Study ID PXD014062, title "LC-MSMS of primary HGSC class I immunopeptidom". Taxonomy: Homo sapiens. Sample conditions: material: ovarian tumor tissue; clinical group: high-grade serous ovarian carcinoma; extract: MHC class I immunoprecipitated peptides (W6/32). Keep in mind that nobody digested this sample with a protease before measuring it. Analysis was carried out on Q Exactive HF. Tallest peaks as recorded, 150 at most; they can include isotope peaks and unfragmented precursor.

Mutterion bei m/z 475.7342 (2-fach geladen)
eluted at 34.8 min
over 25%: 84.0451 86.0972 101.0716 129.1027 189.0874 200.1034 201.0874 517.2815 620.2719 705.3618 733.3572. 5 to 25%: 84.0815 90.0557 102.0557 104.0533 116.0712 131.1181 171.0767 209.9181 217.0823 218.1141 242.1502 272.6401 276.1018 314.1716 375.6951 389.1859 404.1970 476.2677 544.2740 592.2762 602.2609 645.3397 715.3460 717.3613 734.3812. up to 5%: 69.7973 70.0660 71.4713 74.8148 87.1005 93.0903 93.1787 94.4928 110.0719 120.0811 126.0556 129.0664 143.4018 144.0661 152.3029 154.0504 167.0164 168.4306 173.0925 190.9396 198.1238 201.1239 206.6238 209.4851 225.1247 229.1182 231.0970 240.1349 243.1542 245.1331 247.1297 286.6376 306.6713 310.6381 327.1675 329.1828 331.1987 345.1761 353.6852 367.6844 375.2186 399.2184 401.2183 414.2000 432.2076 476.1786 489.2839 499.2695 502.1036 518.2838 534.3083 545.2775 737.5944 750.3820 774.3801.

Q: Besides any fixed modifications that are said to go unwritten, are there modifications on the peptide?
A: Nope.

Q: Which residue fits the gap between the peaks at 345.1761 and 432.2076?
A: The separation is 87.0315, consistent with serine (S) at residue mass 87.0320.

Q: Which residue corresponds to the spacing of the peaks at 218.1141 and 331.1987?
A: The step is 113.0846; leucine or isoleucine (L/I) has residue mass 113.0841 and matches it.

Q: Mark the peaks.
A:
| m/z | ion |
|---|---|
| 90.0557 | y1 |
| 218.1141 | y2 |
| 331.1987 | y3 |
| 734.3812 | y7 |
| 217.0823 | b2 |
| 345.1761 | b3 |
| 432.2076 | b4 |
| 620.2719 | b6 |
| 310.6381 | b6 2+ |
| 733.3572 | b7 |
| 200.1034 | y2-H2O |
| 201.0874 | y2-NH3 |
| 314.1716 | y3-NH3 |
| 717.3613 | y7-NH3 |
| 327.1675 | b3-H2O |
| 414.2000 | b4-H2O |
| 602.2609 | b6-H2O |
| 715.3460 | b7-H2O |
| 189.0874 | a2 |
| 592.2762 | a6 |
| 705.3618 | a7 |
| 242.1502 | internal LQ |
| 245.1331 | internal ML |
| 276.1018 | internal SGM |
| 389.1859 | internal SGML |
| 404.1970 | internal KSGM |
| 84.0451 | imm(E-H2O) |
| 84.0815 | imm(K-NH3) |
| 86.0972 | imm(L/I) |
| 101.0716 | imm(Q) |
| 102.0557 | imm(E) |
| 104.0533 | imm(M) |
| 87.1005 | imm(L/I) M+1 |
| 243.1542 | internal LQ M+1 |

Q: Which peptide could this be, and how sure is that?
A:
  SEKSGMLQA: near certain, 99%

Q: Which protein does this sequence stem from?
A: Nucleoprotein TPR (TPR, P12270), residues 1315 to 1323.

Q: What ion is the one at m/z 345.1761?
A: m/z 345.1761 corresponds to b3, i.e. the first 3 residues (SEK), charge 1+.

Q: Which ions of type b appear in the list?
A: b2, b3, b4, b6 and b7.

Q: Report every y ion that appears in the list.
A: y1, y2, y3 and y7.